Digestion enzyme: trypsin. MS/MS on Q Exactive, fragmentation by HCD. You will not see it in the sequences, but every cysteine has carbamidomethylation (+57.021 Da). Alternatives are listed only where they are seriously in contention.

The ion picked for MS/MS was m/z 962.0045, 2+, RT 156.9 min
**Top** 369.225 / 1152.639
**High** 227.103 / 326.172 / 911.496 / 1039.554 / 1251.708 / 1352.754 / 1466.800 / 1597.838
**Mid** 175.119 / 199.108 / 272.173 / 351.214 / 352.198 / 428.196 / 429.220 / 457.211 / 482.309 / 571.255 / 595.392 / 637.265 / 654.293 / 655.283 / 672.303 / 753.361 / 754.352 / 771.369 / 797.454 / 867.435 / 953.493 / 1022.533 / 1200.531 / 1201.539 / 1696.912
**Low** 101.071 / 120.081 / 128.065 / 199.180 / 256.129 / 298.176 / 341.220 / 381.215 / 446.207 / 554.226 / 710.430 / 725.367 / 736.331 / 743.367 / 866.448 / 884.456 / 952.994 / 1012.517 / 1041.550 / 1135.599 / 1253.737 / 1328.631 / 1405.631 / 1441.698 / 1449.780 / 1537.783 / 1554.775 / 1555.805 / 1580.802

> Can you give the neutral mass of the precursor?
Subtract 1.00728 from the m/z and multiply the result by 2: 1921.994 Da.

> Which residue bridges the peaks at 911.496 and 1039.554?
Gap: 128.058 | Match: glutamine (Q) | Residue mass: 128.059

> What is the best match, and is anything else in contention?
#1 PEVMNTVLQNSDLLPPR | 99%

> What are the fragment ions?
101.07 -> Q immonium, 175.12 -> y(1), 199.11 -> a(2), 227.10 -> b(2), 272.17 -> y(2), 298.18 -> a(3), 326.17 -> b(3), 341.22 -> internal VLQ, 351.21 -> y(3)-18, 352.20 -> y(3)-17, 369.23 -> y(3), 429.22 -> a(4), 446.21 -> internal VMNT, 457.21 -> b(4), 482.31 -> y(4), 554.23 -> b(5)-17, 571.26 -> b(5), 595.39 -> y(5), 654.29 -> b(6)-18, 655.28 -> b(6)-17, 672.30 -> b(6), 753.36 -> b(7)-18, 754.35 -> b(7)-17, 771.37 -> b(7), 797.45 -> y(7), 866.45 -> b(8)-18, 867.44 -> b(8)-17, 884.46 -> b(8), 911.50 -> y(8), 952.99 -> parent-18(2+), 953.49 -> parent-17(2+), 1012.52 -> b(9), 1022.53 -> y(9)-17, 1039.55 -> y(9), 1152.64 -> y(10), 1251.71 -> y(11), 1352.75 -> y(12), 1441.70 -> b(13), 1449.78 -> y(13)-17, 1466.80 -> y(13), 1554.78 -> b(14), 1580.80 -> y(14)-17, 1597.84 -> y(14), 1696.91 -> y(15)

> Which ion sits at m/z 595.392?
The signal at m/z 595.392 is annotated y(5): the last 5 residues (LLPPR), charge 1+.

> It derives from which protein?
Coatomer subunit beta' (COPB2, A0A8V1A960, Gallus gallus), residues 875 to 891.

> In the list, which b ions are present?
b2, b3, b4, b5, b6, b7, b8, b9, b13 and b14.

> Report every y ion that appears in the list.
y1, y2, y3, y4, y5, y7, y8, y9, y10, y11, y12, y13, y14 and y15.